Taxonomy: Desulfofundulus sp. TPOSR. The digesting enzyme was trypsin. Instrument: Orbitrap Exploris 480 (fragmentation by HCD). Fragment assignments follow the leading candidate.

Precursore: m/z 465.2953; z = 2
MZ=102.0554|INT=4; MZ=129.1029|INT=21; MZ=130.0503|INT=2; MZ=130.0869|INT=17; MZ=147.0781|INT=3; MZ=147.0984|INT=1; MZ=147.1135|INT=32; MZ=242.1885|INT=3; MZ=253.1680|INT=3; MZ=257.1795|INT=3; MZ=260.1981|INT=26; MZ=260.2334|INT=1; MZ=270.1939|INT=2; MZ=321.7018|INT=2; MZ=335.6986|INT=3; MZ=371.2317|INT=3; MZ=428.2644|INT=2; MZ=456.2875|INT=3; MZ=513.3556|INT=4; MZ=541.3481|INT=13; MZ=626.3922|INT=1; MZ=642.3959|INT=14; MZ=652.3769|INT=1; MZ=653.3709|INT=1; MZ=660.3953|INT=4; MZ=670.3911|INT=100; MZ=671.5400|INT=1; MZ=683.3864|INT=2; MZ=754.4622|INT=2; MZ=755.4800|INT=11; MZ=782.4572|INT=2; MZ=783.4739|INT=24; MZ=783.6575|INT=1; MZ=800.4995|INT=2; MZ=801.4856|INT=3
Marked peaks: immonium E at 102.06; y1-H2O at 129.10; y1-NH3 at 130.09; y1 at 147.11; y2-H2O at 242.19; b2-NH3 at 253.17; y2 at 260.20; b2 at 270.19; b6²⁺ at 335.70; y3-H2O at 371.23; b4 at 428.26; prec-H2O²⁺ at 456.29; a5 at 513.36; b5 at 541.35; a6 at 642.40; b6-H2O at 652.38; b6-NH3 at 653.37; y6 at 660.40; b6 at 670.39; a7 at 755.48; b7 at 783.47
Proposed peptides: {"LRTGIEIK": "high, 98%"}
Modified residues: none; Molecular formula: C41H76N12O12; Calculated mass: 928.5706 Da; Share of listed intensity explained: 91%; Bond coverage: 5 of 7; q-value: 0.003; From protein: Bifunctional protein FolD (folD, A0A1M6I5N1); Protein positions: 150-157